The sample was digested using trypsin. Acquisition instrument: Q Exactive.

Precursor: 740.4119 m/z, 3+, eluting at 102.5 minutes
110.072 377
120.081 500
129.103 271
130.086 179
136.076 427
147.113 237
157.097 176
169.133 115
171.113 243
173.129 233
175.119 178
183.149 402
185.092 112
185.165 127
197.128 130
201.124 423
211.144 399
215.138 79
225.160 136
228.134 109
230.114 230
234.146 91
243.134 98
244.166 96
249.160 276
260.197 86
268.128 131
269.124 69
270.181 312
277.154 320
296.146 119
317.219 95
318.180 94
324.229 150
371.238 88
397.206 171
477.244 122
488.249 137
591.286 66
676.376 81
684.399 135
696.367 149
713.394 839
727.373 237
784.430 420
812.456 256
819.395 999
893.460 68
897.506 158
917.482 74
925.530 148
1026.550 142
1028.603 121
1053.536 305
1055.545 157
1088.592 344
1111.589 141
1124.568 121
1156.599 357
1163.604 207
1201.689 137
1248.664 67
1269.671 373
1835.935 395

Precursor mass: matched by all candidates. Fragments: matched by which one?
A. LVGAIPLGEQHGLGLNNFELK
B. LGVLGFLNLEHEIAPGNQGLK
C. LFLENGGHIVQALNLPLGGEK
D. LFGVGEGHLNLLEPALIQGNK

B, namely LGVLGFLNLEHEIAPGNQGLK. Matching the b and y ions to the spectrum gives 3 for A, 10 for B, 1 for C and 2 for D.

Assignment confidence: 0.99
Marked peaks:
- y1+, 147.113
- y2+, 260.197
- y3+, 317.219
- y7+, 713.394
- y8+, 784.430
- y9+, 897.506
- y10+, 1026.550
- y11+, 1163.604
- b2+, 171.113
- b3+, 270.181
- y1-H2O+, 129.103
- y1-NH3+, 130.086
- y7-NH3+, 696.367
- internal-PGN, 269.124
- internal-LGF, 318.180
- immonium H, 110.072
- immonium F, 120.081